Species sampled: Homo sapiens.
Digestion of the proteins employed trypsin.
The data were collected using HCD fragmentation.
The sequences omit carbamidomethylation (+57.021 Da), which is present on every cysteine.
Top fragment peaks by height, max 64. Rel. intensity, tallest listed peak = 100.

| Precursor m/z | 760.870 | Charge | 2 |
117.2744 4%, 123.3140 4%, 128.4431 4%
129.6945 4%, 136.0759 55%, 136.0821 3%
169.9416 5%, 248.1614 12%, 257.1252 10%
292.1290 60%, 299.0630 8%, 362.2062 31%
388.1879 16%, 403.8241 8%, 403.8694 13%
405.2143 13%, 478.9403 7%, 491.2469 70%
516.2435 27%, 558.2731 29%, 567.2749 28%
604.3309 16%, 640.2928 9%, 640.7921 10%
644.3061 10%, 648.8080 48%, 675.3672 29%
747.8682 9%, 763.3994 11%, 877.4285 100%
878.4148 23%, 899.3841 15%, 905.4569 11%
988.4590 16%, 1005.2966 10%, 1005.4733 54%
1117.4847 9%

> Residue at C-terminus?
K (lysine).

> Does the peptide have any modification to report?
Yes, cyclisation to pyroglutamate on the N-terminus.

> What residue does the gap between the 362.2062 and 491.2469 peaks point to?
The gap equals 129.0407 and corresponds to glutamate (E), which has a residue mass of 129.0426.

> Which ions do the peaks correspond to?
y(2) at 248.1614, y(3) at 362.2062, y(4) at 491.2469, y(5) at 604.3309, y(6) at 675.3672, y(8) at 877.4285, y(10)++ at 567.2749, y(11)++ at 648.8080, b(3) at 388.1879, b(4) at 516.2435, b(5) at 644.3061, y(9)-NH3 at 988.4590, y(10)-H2O++ at 558.2731, y(11)-NH3++ at 640.2928, b(8)-H2O at 899.3841, int. QQ at 257.1252, int. YQ at 292.1290, int. IYQ at 405.2143, imm Y at 136.0759, y(11)-NH3++ 13C at 640.7921

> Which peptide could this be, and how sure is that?
[Gln->pyro-Glu]-QIYQQDSAIENTK
Conf.: 90%
Also possible: none found

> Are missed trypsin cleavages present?
No.

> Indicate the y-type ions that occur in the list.
y2, y3, y4, y5, y6, y8, y10 and y11.

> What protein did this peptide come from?
Coiled-coil domain-containing protein 122 (CCDC122, Q5T0U0), residues 75 to 87.

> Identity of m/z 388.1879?
The peak at m/z 388.1879 is b(3): the first 3 residues (QIY), charge 1+.